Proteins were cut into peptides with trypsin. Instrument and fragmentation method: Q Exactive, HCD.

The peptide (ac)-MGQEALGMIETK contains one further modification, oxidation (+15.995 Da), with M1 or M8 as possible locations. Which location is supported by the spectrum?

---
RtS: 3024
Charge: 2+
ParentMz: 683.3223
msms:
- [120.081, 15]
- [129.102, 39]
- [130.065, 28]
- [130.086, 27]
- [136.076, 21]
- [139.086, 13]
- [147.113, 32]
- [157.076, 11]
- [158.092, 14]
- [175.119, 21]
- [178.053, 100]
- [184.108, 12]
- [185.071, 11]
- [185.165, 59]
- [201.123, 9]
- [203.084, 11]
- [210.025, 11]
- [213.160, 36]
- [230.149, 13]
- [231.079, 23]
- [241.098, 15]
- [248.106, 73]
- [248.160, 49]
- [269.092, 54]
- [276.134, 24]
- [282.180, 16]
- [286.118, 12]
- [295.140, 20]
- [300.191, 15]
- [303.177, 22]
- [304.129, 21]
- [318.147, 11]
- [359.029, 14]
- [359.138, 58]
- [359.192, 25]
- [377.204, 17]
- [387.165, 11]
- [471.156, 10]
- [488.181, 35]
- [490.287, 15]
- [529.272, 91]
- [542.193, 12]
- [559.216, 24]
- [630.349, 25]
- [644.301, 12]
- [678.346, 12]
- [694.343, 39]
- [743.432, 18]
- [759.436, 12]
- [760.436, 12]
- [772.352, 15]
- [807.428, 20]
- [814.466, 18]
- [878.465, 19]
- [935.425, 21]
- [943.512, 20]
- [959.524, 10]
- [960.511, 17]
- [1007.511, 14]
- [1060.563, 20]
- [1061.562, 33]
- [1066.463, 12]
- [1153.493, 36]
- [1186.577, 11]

The signal assigned to b3 at 359.138, b4 at 488.181 and y6 at 694.343 is compatible with M8 and not with M1. The modification is assigned to M8: (ac)-MGQEALGM(ox)IETK.

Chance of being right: 99%
Identified fragments: 129.102 = y1-H2O; 130.086 = y1-NH3; 147.113 = y1; 203.084 = a2; 230.149 = y2-H2O; 231.079 = b2; 248.160 = y2; 318.147 = int. LGM(ox); 359.138 = b3; 359.192 = y3-H2O; 377.204 = y3; 471.156 = b4-NH3; 488.181 = b4; 490.287 = y4; 542.193 = b5-NH3; 559.216 = b5; 630.349 = y6-CH4SO; 694.343 = y6; 743.432 = y7-CH4SO; 807.428 = y7; 814.466 = y8-CH4SO; 878.465 = y8; 943.512 = y9-CH4SO; 1007.511 = y9